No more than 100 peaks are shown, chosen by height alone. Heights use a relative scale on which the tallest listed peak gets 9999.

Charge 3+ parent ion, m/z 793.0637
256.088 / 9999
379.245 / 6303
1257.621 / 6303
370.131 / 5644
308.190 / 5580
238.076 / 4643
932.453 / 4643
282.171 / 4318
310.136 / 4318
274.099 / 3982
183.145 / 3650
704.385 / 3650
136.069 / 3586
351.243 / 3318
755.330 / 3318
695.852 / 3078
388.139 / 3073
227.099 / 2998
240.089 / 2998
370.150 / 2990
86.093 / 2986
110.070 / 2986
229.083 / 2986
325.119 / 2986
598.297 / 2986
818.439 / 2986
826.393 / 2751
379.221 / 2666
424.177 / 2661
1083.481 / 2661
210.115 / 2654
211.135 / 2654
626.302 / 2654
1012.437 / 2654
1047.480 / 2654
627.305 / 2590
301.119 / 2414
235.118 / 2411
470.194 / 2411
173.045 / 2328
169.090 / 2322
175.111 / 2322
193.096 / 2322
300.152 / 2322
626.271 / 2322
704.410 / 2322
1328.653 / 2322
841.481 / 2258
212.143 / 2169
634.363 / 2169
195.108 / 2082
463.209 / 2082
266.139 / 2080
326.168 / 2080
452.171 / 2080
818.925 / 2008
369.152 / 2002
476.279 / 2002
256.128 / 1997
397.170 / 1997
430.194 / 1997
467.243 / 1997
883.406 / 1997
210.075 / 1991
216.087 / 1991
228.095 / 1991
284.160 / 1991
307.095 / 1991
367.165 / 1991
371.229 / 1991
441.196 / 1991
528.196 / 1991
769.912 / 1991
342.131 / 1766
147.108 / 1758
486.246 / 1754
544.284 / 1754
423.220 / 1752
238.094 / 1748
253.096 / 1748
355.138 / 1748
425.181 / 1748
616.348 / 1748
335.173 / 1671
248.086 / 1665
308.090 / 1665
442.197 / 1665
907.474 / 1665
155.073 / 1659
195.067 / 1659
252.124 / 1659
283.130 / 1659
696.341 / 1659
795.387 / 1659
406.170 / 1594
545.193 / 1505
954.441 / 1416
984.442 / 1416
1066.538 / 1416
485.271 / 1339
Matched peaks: 795.387 is y6; 932.453 is y7; 1047.480 is y8; 1257.621 is y10; 1328.653 is y11; 769.912 is y13++; 818.439 is y14++; 274.099 is b3; 388.139 is b4; 485.271 is y4-H2O; 486.246 is y4-NH3; 256.088 is b3-H2O; 370.131 is b4-H2O; 470.194 is b5-NH3; 256.128 is int. PGT; 86.093 is immonium L/I; 110.070 is immonium H
Interpretation: DGTNVPGTPPLAPLDHYEQEVK [0.90]
Modifications: none
Mass error: +4.0 ppm
Explained intensity: 23%
Bonds covered: 9 of 21
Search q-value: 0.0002
Species: Bacillus subtilis

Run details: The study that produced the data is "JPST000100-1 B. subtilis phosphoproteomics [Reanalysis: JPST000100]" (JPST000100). Taxonomy: Bacillus subtilis. Recorded for this sample: extract: phosphopeptide enrichment. Protease used: trypsin. MS used: TripleTOF 5600.